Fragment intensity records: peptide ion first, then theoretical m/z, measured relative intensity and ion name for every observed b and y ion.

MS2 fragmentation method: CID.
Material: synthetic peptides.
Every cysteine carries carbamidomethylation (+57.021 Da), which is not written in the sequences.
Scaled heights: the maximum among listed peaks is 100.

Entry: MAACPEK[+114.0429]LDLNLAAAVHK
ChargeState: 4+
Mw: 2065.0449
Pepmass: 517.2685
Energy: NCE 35
mzs: [203.085, 227.642, 263.161, 274.122, 275.164, 284.172, 298.679, 355.221, 383.240, 412.243, 434.153, 451.697, 454.277, 468.785, 469.609, 508.239, 525.314, 526.298, 544.974, 565.752, 582.840, 596.352, 598.317, 622.294, 640.654, 645.675, 660.248, 679.316, 703.909, 709.436, 735.858, 771.376, 816.957, 896.972, 936.562]
intensities: [4, 2, 1, 2, 1, 1, 2, 2, 2, 1, 4, 2, 4, 5, 4, 7, 9, 5, 12, 2, 6, 12, 15, 75, 4, 100, 3, 7, 3, 3, 4, 1, 14, 1, 2]
annotation: ["b2", "y4++", "y5++", "b3", "y8+++", "y2", "y6++", "y7++", "y3", "y8++", "b4", "b7++", "y4", "y9++", "y12+++", "b8++", "y5", "y10++", "y14+++", "b9++", "y11++", "y6", "y15+++", "b10++", "b17+++", "y17+++", "b6", "b11++", "y12++", "y7", "b12++", "b13++", "y14++", "y15++", "y9"]

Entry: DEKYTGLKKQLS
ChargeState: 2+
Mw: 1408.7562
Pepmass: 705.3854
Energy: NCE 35
mzs: [245.077, 347.193, 373.172, 475.287, 519.303, 532.293, 536.235, 583.351, 596.322, 603.382, 637.283, 647.872, 652.864, 694.304, 716.466, 773.488, 807.388, 874.536, 935.483, 1037.599, 1063.578, 1165.694, 1191.637]
intensities: [1, 2, 4, 13, 6, 6, 19, 26, 23, 15, 8, 78, 100, 2, 3, 18, 10, 28, 12, 26, 13, 1, 1]
annotation: ["b2", "y3", "b3", "y4", "y9++", "b9++", "b4", "y10++", "b10++", "y5", "b5", "y11++", "b11++", "b6", "y6", "y7", "b7", "y8", "b8", "y9", "b9", "y10", "b10"]

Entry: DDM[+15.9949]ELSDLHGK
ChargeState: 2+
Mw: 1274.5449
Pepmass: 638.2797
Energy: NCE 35
mzs: [204.134, 341.193, 378.097, 454.277, 507.139, 523.253, 569.304, 580.766, 620.223, 656.336, 707.255, 769.420, 822.282, 898.463, 935.366, 1072.425, 1129.447]
intensities: [3, 5, 4, 9, 13, 25, 9, 100, 18, 22, 18, 15, 3, 10, 2, 8, 2]
annotation: ["y2", "y3", "b3", "y4", "b4", "y9++", "y5", "y10++", "b5", "y6", "b6", "y7", "b7", "y8", "b8", "b9", "b10"]

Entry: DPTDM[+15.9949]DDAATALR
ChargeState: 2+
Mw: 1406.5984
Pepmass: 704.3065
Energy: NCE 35
mzs: [213.087, 288.203, 314.135, 359.240, 416.712, 429.162, 460.288, 490.229, 531.325, 547.743, 576.197, 598.267, 602.362, 646.793, 691.224, 717.389, 806.251, 832.416, 877.288, 948.325, 979.451, 1049.373, 1094.478, 1120.410, 1195.526, 1233.494]
intensities: [4, 16, 17, 35, 2, 27, 57, 12, 54, 5, 27, 48, 46, 100, 17, 36, 17, 59, 20, 30, 74, 15, 67, 11, 26, 16]
annotation: ["b2", "y2", "b3", "y3", "y8++", "b4", "y4", "y9++", "y5", "y10++", "b5", "y11++", "y6", "y12++", "b6", "y7", "b7", "y8", "b8", "b9", "y9", "b10", "y10", "b11", "y11", "b12"]

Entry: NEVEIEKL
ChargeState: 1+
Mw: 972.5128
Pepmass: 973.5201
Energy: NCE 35
mzs: [343.161, 389.239, 472.204, 502.324, 585.288, 631.366, 714.330, 730.435, 842.425, 859.477]
intensities: [48, 16, 100, 35, 76, 30, 95, 59, 22, 5]
annotation: ["b3", "y3", "b4", "y4", "b5", "y5", "b6", "y6", "b7", "y7"]

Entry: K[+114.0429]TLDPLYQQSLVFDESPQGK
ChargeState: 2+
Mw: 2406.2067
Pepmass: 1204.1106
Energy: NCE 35
mzs: [429.246, 457.277, 516.278, 572.304, 645.320, 760.347, 782.441, 813.394, 869.936, 907.416, 918.462, 945.504, 946.475, 989.991, 1006.484, 1032.518, 1038.518, 1073.563, 1083.042, 1102.547, 1119.568, 1131.058, 1206.600, 1288.653, 1334.659, 1401.737, 1462.717, 1500.806, 1625.781, 1647.874, 1762.901, 1835.917, 1891.944, 1950.944, 1978.976]
intensities: [12, 6, 14, 36, 13, 17, 9, 3, 1, 42, 9, 18, 4, 2, 28, 1, 3, 11, 3, 1, 10, 2, 1, 6, 10, 13, 14, 28, 21, 11, 14, 100, 10, 11, 16]
annotation: ["y4", "b3", "y5", "b4", "y6", "y7", "b6", "y14++", "y15++", "y8", "y16++", "b7", "b15++", "b16++", "y9", "y18++", "b17++", "b8", "y19++", "b18++", "y10", "b19++", "y11", "b10", "y12", "b11", "y13", "b12", "y14", "b13", "b14", "y16", "b15", "y17", "b16"]

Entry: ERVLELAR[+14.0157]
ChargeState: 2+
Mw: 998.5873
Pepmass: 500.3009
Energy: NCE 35
mzs: [189.135, 260.172, 286.151, 373.256, 385.219, 435.780, 615.382, 627.346, 714.451, 740.430, 811.467]
intensities: [10, 3, 5, 19, 1, 100, 11, 11, 19, 5, 18]
annotation: ["y1", "y2", "b2", "y3", "b3", "y7++", "y5", "b5", "y6", "b6", "b7"]